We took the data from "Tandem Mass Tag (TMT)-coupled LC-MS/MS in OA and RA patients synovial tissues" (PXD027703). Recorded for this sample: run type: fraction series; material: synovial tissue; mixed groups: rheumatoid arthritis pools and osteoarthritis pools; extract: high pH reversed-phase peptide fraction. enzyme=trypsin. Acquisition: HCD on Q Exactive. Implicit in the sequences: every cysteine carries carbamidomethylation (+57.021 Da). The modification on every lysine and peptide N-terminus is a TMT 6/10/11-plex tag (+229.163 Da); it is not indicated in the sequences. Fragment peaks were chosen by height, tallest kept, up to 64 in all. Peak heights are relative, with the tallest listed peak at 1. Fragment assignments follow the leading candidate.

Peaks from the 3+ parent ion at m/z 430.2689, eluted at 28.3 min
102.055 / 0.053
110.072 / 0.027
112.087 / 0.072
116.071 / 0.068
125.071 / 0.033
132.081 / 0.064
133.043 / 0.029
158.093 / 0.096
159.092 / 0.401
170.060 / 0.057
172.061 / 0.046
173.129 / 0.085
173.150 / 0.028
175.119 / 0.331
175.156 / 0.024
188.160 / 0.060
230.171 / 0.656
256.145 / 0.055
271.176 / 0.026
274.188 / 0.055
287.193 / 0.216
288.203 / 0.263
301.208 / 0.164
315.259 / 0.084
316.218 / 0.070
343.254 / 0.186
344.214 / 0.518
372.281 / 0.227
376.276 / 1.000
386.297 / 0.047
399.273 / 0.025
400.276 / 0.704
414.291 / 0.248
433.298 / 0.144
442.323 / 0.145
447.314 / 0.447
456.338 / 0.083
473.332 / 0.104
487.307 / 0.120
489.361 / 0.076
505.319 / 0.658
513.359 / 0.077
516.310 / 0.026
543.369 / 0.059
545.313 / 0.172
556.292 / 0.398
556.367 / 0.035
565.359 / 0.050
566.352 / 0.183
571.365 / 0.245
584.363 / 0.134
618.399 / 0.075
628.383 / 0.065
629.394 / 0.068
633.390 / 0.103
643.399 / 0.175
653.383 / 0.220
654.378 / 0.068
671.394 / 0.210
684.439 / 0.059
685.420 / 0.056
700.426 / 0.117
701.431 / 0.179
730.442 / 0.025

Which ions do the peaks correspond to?
376.276 y1+
505.319 y2+
618.399 y3+
287.193 b1+
400.276 b2+
584.363 b4+
671.394 b5+
487.307 y2-H2O+
344.214 y4-H2O++
566.352 b4-H2O+
653.383 b5-H2O+
372.281 a2+
556.367 a4+
643.399 a5+
102.055 immonium E
230.171 tag ion

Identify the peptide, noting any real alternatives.
GLPSSIEK (99%)

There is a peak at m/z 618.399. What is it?
At m/z 618.399: y3+, corresponding to the last 3 residues (IEK), charge 1+.